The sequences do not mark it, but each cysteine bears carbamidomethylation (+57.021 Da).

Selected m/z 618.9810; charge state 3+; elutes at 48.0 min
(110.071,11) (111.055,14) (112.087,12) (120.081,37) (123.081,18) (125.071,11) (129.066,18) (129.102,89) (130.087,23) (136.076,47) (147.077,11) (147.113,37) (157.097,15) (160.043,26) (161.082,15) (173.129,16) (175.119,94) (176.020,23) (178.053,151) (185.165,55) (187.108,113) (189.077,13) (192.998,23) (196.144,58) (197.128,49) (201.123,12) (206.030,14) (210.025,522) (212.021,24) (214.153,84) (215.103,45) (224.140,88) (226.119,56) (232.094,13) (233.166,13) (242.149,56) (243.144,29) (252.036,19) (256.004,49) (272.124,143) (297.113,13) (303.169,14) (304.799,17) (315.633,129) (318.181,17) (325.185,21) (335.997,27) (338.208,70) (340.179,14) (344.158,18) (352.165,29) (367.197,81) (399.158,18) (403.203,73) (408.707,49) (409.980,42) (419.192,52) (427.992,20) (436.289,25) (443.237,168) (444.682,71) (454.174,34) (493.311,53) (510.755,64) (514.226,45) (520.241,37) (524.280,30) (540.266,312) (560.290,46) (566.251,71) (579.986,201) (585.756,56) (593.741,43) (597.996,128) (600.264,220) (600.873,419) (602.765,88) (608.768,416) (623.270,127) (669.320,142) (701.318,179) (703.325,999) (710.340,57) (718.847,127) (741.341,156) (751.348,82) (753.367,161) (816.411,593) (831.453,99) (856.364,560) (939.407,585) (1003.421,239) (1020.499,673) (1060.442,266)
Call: QLIVGVNKM[+15.9949]DSDTAGYK
Chance of being right: 99%
Other possibilities: none found
Modifications: oxidation on M9; Elemental formula: C79H131N21O28S; Mass error: +1.0 ppm; Share of listed intensity explained: 24%; Backbone bonds with an ion: 8 of 16; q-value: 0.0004; Measured neutral mass: 1853.921 Da; Order not shown by the fragments: Q1-L2, I3-V4, G5-V6, K8-M9, S11-A14, G15-Y16
Fragment ions:
147.113: y1
367.197: y3
741.341: y7
856.364: y8
566.251: y10++
623.270: y11++
701.318: y13++
242.149: b2
129.102: y1-H2O
130.087: y1-NH3
147.077: y2-NH3++
939.407: y9-CH4SO
669.320: y13-CH4SO++
224.140: b2-H2O
338.208: b3-NH3
436.289: b4-H2O
493.311: b5-H2O
214.153: a2
136.076: imm. Y

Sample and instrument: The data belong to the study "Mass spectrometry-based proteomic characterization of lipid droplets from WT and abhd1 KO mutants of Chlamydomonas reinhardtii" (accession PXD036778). Organism of origin: Chlamydomonas reinhardtii. The digesting enzyme was trypsin. Measurements were performed with Q Exactive HF as the instrument.